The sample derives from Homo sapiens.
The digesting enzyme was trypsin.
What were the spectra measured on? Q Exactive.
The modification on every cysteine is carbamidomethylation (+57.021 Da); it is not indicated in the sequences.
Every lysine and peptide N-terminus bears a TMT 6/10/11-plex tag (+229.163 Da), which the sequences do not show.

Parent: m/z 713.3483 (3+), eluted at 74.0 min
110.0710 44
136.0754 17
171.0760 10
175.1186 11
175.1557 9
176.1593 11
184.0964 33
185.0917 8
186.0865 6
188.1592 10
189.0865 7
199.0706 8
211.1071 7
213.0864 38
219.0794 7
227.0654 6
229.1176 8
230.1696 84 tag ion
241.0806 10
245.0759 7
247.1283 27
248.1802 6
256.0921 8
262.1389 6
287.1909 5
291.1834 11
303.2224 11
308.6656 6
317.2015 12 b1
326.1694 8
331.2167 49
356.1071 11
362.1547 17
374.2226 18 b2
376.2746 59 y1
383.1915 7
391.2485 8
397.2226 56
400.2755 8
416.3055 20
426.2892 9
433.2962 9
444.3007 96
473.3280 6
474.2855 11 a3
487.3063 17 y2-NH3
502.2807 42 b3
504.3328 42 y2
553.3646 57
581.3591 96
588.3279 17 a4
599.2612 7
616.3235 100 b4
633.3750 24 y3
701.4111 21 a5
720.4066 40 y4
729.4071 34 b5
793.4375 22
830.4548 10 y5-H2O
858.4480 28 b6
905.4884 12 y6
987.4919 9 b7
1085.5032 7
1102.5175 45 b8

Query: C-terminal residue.
Residue: lysine (K).

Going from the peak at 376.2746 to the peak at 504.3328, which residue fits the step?
The residue mass of glutamine (Q) is 128.0586, which matches the gap of 128.0582.

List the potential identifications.
SGQNLEEDMGQSEQK - very likely, 90%